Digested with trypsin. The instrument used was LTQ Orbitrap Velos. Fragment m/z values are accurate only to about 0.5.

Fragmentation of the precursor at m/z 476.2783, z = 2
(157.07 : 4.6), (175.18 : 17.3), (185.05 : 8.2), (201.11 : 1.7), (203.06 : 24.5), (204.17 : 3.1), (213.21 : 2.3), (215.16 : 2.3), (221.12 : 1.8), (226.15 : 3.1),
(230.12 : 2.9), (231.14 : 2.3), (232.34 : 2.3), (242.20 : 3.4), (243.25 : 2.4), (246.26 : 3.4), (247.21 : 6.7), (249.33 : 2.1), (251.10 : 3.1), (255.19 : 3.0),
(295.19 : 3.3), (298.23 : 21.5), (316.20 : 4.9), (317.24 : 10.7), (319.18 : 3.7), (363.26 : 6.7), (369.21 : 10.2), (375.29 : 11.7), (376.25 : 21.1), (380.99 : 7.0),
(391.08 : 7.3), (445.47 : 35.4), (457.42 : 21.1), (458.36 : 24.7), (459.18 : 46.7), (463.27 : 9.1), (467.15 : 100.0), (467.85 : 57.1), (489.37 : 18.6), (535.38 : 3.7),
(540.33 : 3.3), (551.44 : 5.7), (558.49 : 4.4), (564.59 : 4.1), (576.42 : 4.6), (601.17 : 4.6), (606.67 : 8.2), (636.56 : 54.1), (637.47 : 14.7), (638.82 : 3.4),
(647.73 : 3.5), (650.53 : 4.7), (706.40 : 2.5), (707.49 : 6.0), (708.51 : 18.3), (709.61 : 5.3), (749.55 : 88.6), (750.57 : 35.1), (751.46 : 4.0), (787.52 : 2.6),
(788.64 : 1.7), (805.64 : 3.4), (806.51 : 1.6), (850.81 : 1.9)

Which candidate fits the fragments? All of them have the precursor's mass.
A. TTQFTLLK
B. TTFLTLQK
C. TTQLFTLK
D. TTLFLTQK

Answer: D
Match counts for b and y ions: 5 for A, 8 for B, 5 for C and 12 for D.

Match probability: 95%
Fragment matches: 175.18 a2, 185.05 b2-H2O, 203.06 b2, 298.23 b3-H2O, 316.20 b3, 375.29 y6^2+, 376.25 y3, 463.27 b4, 467.15 prec-H2O^2+, 489.37 y4, 576.42 b5, 636.56 y5, 637.47 y5 isotope, 749.55 y6, 750.57 y6 isotope, 787.52 b7-H2O, 788.64 b7-H2O isotope